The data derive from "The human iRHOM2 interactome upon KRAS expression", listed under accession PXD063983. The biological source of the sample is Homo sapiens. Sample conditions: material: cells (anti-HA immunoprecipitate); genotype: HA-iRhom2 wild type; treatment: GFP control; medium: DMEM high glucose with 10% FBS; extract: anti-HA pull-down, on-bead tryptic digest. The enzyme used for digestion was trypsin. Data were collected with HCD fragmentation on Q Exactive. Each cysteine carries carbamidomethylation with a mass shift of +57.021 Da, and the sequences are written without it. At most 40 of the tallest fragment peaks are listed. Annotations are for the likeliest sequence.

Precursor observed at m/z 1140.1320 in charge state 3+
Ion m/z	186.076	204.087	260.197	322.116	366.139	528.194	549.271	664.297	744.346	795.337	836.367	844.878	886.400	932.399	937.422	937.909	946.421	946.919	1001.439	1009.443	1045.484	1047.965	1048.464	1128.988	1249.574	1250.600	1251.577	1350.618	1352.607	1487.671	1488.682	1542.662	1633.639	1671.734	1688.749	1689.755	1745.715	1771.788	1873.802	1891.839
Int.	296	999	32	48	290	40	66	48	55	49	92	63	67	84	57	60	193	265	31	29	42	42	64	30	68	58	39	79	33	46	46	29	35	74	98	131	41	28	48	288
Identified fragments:
y2+: 260.197
y4+: 549.271
y5+: 664.297
y6+: 795.337
y7+: 932.399
y8+: 1045.484
y10+: 1249.574
y11+: 1350.618
y12+: 1487.671
y12++: 744.346
b13+: 1542.662
b3-NH3+: 322.116
ox HexNAc-H2O: 186.076
ox HexNAc: 204.087
ox HexHexNAc: 366.139
ox Hex2HexNAc: 528.194
Y0++: 844.878
Y1++: 946.421
Y2++: 1047.965
Y3++: 1128.988
Y0+: 1688.749
Y1+: 1891.839
Y1++ isotope: 946.919
Y2++ isotope: 1048.464
y12+ isotope: 1488.682
Y0+ isotope: 1689.755
Proposed sequence: SN(HexNAc3Hex6Fuc1)HTGFLHMDCEIK as its M+2 isotope
Reliability: 0.90
Modifications: an N-glycan of composition HexNAc3Hex6Fuc1 on N2
Elemental formula: C137H218N24O72S2
Calculated mass: 3415.3576 Da
Bond coverage: 10 of 13
Organism: Homo sapiens
Measured neutral mass: 3417.374 Da (M+2 peak)
Residues whose order the peaks leave open: S1-N2, G5-F6, C11-E12